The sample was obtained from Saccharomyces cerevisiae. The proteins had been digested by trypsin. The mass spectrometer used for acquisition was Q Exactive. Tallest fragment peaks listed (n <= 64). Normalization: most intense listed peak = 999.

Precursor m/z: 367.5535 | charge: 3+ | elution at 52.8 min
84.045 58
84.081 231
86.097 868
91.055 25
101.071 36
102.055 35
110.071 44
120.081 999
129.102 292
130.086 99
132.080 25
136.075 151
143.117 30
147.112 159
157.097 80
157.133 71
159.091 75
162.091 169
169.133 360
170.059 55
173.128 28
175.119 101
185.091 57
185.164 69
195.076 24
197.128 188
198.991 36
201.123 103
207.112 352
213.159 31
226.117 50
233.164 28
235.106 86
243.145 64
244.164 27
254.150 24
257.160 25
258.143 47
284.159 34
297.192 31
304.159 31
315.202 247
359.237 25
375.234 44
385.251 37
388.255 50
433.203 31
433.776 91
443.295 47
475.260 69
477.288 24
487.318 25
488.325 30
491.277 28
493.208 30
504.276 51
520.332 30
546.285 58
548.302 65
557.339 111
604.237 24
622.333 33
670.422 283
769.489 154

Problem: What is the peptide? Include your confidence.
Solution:
1) FSPVINKPAK [99%]

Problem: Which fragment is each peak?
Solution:
- 84.081: immonium K-NH3
- 86.097: immonium L/I
- 120.081: immonium F
- 129.102: y1-H2O
- 130.086: y1-NH3
- 147.112: y1
- 157.097: int(SP-CO)
- 169.133: int(PV-CO)
- 185.091: int(SP)
- 185.164: int(VI-CO)
- 197.128: int(PV)
- 201.123: y2-NH3
- 207.112: a2
- 213.159: int(VI)
- 235.106: b2
- 243.145: int(NK)
- 284.159: int(SPV)
- 297.192: y3-H2O
- 315.202: y3
- 385.251: y7++
- 433.776: y8++
- 443.295: y4
- 477.288: y9++
- 557.339: y5
- 670.422: y6
- 769.489: y7

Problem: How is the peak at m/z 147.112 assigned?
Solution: At m/z 147.112: y1, corresponding to the last residue (K), charge 1+.

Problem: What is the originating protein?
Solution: Ribosome maturation protein SDO1 (SDO1, Q07953), residues 142 to 151.

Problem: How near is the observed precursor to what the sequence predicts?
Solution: Computed m/z 367.5536, giving -0.3 ppm error.

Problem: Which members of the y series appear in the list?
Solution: y1, y3, y4, y5, y6, y7, y8 and y9.